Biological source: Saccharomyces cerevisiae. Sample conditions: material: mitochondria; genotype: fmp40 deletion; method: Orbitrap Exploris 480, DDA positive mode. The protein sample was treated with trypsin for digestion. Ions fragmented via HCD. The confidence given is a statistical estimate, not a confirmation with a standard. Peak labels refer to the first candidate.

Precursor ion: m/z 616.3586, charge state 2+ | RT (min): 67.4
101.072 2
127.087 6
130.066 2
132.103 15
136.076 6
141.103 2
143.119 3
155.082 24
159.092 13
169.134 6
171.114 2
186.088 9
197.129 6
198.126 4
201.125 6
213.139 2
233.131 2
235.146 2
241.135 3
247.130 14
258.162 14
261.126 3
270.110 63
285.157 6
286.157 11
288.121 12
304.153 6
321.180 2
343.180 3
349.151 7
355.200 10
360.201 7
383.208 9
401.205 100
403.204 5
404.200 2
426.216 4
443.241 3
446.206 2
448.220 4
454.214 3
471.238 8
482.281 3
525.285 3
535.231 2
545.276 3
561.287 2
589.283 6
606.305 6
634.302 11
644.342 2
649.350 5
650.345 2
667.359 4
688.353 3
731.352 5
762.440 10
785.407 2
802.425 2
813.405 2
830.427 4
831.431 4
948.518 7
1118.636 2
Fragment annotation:
321.180	y3 +SSK
649.350	y6 +NTL
762.440	y7 +L
948.518	y8 +W
1118.636	y10 +GL
171.114	b2 +LG
304.153	y3-NH3
143.119	a2
159.092	imm(W)
Suggested sequence: LGLWLNTLSSK
Estimated probability: 0.90
PTMs: none
Calculated mass: 1230.6972 Da
Explained intensity: 10%
Source protein: Protein SCO1, mitochondrial (SCO1, P23833)
Measured neutral mass: 1230.703 Da